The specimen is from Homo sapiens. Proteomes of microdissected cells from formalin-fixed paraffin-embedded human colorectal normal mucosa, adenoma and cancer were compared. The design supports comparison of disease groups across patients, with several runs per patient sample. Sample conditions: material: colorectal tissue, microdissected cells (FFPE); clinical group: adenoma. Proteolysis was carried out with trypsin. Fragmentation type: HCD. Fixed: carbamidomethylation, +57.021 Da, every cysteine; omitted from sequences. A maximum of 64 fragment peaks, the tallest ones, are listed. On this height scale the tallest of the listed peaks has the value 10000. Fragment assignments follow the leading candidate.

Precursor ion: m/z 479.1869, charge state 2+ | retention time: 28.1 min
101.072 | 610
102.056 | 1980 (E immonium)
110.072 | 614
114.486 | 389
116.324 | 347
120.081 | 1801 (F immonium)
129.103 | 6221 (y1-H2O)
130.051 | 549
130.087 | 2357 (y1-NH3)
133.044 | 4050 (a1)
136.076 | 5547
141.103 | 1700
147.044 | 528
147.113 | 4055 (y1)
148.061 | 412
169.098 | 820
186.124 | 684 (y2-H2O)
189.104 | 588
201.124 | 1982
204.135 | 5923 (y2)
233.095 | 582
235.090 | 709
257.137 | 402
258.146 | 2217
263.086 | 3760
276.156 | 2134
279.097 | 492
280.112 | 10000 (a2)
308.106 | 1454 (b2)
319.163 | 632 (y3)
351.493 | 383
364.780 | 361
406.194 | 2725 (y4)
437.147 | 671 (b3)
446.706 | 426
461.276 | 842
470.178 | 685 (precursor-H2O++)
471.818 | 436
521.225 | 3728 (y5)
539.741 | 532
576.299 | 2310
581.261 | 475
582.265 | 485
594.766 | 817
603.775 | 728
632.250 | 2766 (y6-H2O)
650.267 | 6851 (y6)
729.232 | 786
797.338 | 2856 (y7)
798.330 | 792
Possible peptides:
- CFEDSN(deam)GK (confidence 0.99)
Modified residues: deamidation on N6
Theoretical neutral mass: 956.3546 Da
Error: +4.9 ppm
Intensity explained: 64%
Cleavages seen: 7 of 7
Observed mass: 956.359 Da
Residues the ladder does not order: none